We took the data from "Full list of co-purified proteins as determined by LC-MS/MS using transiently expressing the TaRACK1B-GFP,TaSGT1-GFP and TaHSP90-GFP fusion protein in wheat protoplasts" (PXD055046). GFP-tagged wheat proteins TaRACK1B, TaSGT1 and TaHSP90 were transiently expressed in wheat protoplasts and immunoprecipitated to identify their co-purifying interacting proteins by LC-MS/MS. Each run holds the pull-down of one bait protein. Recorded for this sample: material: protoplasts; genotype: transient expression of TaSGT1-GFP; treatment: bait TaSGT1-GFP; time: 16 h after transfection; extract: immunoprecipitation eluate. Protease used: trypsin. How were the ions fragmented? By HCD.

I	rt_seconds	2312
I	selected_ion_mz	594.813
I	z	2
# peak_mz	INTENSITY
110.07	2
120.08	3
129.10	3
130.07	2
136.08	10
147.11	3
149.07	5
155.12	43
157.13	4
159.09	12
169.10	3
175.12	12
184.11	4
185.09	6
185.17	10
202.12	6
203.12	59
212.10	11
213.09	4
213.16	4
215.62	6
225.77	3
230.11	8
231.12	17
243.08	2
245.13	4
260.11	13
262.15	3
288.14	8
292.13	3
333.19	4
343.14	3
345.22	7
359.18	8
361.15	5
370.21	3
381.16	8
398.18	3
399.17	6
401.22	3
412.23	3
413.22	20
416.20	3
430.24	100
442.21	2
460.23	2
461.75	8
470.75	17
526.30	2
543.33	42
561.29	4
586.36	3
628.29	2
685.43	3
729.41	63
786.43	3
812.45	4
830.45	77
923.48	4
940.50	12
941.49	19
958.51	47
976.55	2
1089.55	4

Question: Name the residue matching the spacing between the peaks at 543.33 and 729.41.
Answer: Delta = 186.08; match: tryptophan (W) (residue mass 186.08).

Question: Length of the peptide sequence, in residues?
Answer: 10 residues.

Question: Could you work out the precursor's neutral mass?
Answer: 1187.611 Da, found by subtracting 1.00728 from the m/z and multiplying the difference by 2.

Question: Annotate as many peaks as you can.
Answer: 430.24 is y4; 830.45 is y7; 729.41 is y6; 203.12 is a2; 958.51 is y8; 543.33 is y5; 413.22 is y4-NH3; 941.49 is y8-NH3; 231.12 is b2; 470.75 is y8-H2O^2+; 260.11 is int. MQ; 175.12 is y1; 159.09 is imm W; 940.50 is y8-H2O; 212.10 is int. QT-H2O; 230.11 is int. QT; 359.18 is b3; 288.14 is int. TW; 202.12 is int. QT-CO; 361.15 is int. MQT; 245.13 is y2-NH3; 812.45 is y7-H2O; 1089.55 is y9; 333.19 is y3; 401.22 is int. TWL; 398.18 is int. QTW-H2O; 416.20 is int. QTW; 169.10 is int. PA; 343.14 is int. MQT-H2O; 412.23 is y4-H2O; 262.15 is y2; 628.29 is b5-H2O; 526.30 is y5-NH3; 442.21 is b4-H2O; 460.23 is b4

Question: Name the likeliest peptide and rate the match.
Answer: VMQTWLPASR, confident

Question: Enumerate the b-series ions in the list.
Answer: b2, b3 and b4.

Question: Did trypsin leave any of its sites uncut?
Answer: None were missed.

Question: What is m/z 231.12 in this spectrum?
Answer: m/z 231.12 represents b2, namely the first 2 residues (VM), charge 1+.